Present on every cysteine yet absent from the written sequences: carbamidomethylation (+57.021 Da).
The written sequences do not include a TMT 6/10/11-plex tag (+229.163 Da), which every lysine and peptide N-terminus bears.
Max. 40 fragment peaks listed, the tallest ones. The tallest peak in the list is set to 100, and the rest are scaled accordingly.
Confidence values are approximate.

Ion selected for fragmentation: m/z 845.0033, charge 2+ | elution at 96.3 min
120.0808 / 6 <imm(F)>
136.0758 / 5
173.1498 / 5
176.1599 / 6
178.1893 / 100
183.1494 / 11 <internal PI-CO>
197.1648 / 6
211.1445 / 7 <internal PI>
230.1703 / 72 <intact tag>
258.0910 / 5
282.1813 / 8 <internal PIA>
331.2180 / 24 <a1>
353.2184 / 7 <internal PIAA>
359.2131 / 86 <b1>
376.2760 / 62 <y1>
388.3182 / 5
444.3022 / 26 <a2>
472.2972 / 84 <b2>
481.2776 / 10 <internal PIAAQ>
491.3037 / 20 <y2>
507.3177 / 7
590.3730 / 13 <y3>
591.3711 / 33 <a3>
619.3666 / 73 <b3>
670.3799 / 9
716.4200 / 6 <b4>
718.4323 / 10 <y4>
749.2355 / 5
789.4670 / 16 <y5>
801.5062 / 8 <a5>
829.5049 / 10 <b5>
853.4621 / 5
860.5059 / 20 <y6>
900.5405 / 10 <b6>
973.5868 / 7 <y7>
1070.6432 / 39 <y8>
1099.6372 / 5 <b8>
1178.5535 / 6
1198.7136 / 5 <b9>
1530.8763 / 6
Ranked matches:
#1 ELFPIAAQVDK: 99%
PTMs: only the fixed ones | Theoretical neutral mass: 1687.9915 Da | Precursor error: +0.4 ppm | Measured neutral mass: 1687.992 Da | Order taken from the database: none

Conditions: The sample analysed here came from Homo sapiens. For digestion, trypsin was used. The peptide ions were fragmented by HCD; the mass spectrometer was Q Exactive.